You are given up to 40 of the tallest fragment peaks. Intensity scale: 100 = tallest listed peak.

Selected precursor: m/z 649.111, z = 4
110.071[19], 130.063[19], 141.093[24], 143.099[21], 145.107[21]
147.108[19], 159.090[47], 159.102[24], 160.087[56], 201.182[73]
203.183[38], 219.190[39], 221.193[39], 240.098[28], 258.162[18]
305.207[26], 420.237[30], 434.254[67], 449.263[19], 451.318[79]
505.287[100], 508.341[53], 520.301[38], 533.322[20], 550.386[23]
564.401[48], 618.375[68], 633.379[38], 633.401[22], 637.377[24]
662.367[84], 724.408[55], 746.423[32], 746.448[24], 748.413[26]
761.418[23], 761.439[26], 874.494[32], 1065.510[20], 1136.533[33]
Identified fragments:
159.09 → W immonium
434.25 → b(1)
451.32 → y(1)
505.29 → b(2)
508.34 → y(2)
618.38 → b(3)
637.38 → y(3)
724.41 → y(4)
746.42 → b(4)
874.49 → b(5)
Peptide candidates:
#1 [iTRAQ8plex]-EAIQQQQNQLVWVSEGK[iTRAQ8plex] | 99%
Monoisotopic mass: 2592.4121 Da
Share of listed intensity explained: 37%
Backbone bonds with an ion: 9 of 16
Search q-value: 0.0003
Source protein: Tight junction protein 1 (Tjp1, P39447)
Residues: 788-804
Residues the ladder does not order: Q6-V13

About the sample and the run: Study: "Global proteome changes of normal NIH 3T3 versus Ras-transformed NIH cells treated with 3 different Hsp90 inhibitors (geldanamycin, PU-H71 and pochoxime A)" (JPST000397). The specimen is from Mus musculus. Recorded for this sample: material: cultured fibroblast cells; time: 24 h treatment; medium: DMEM with 10% fetal bovine serum; mixed in run: normal NIH-3T3 and Ras-transformed NIH-3T3 cells treated with vehicle (DMSO), geldanamycin, PU-H71 or pochoxime A. Protein digestion was performed with trypsin. The spectra were recorded on TripleTOF 5600.